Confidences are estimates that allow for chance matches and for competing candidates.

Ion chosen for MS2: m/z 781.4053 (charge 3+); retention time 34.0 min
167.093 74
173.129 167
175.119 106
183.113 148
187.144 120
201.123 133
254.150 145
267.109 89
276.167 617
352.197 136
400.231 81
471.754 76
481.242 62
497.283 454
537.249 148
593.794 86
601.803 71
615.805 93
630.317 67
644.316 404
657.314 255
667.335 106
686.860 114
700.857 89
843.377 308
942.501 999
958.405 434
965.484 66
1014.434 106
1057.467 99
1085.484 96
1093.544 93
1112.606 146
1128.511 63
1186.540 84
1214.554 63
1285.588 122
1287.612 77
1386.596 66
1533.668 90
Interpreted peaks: nothing assigned
ID: no reliable match
Observed mass: 2341.194 Da

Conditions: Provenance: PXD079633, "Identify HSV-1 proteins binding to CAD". The biological source of the sample is Homo sapiens. Anti-Flag or IgG agarose pull-down from HSV-1-infected HEK293T expressing Flag-CAD; on-bead DTT/IAA reduction-alkylation, trypsin digestion, C18 desalting; C18 PepMap nanoLC, Q Exactive positive mode, top-14 DDA; Proteome Discoverer SEQUEST with Minora label-free quantification. Experimental condition: strain: HEK293T; material: cell lysate; genotype: overexpression of Flag-tagged CAD; treatment: HSV-1 infection. Enzyme used for proteolysis: trypsin. These are HCD spectra acquired on Q Exactive.